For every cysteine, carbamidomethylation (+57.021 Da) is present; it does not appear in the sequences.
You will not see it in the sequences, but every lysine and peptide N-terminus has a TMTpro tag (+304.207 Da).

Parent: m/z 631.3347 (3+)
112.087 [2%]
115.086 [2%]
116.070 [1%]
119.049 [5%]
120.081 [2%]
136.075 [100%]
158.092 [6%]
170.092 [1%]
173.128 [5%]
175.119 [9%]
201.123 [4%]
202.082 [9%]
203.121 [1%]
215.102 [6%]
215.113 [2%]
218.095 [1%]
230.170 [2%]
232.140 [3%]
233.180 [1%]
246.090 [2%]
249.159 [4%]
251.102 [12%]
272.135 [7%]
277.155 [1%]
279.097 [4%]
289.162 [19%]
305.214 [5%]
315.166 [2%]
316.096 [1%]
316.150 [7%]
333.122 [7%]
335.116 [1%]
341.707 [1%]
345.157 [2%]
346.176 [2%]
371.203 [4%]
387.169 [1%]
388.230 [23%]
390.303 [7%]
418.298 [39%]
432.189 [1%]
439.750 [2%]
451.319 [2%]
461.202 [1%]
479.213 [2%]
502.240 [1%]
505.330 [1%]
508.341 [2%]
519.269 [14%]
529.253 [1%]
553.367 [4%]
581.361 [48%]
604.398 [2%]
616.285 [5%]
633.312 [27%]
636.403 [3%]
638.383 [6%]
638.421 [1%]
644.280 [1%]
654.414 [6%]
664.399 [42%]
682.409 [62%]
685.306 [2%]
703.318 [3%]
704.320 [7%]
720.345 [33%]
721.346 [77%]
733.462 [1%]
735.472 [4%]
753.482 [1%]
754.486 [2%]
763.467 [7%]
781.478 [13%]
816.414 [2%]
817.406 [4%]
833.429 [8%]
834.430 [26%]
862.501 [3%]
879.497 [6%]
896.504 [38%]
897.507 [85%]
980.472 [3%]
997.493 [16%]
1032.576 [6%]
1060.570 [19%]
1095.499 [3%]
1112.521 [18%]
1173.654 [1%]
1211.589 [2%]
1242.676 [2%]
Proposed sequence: LYTVDYLSNMVGGR - very strong, 99%
Modified residues: only the fixed ones | Precursor mass error: -0.6 ppm | Backbone bonds with an ion: 13 of 13 | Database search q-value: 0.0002 | Species: Rattus norvegicus | Measured neutral mass: 1890.982 Da | Stretches of unproven order: none
Identified fragments:
112.087 imm. R-NH3
136.075 imm. Y
158.092 y1-NH3+
173.128 internal TV-CO
175.119 y1+
201.123 internal TV
202.082 internal SN
215.102 internal VD
215.113 y2-NH3+
218.095 internal NM-CO
232.140 y2+
246.090 internal NM
249.159 internal YL-CO
251.102 internal DY-CO
272.135 y3-NH3+
277.155 internal YL
279.097 internal DY
289.162 y3+
305.214 whole tag
315.166 internal LSN
316.150 internal TVD
333.122 internal SNM
345.157 internal NMV
371.203 y4-NH3+
388.230 y4+
390.303 a1+
418.298 b1+
432.189 internal SNMV
479.213 internal YTVD
502.240 y5-NH3+
519.269 y5+
553.367 a2+
581.361 b2+
616.285 y6-NH3+
633.312 y6+
654.414 a3+
664.399 b3-H2O+
682.409 b3+
703.318 y7-NH3+
720.345 y7+
753.482 a4+
763.467 b4-H2O+
781.478 b4+
833.429 y8+
896.504 b5+

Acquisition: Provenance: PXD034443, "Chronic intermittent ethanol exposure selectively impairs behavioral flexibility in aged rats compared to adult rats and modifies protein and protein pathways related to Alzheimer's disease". The sample is from Rattus norvegicus. Sample conditions: material: hippocampus; time: aged (70 weeks old at start); tmt mix: ethanol gavage and water gavage rats; fraction: 16. Cleaved with trypsin. Run on Q Exactive HF.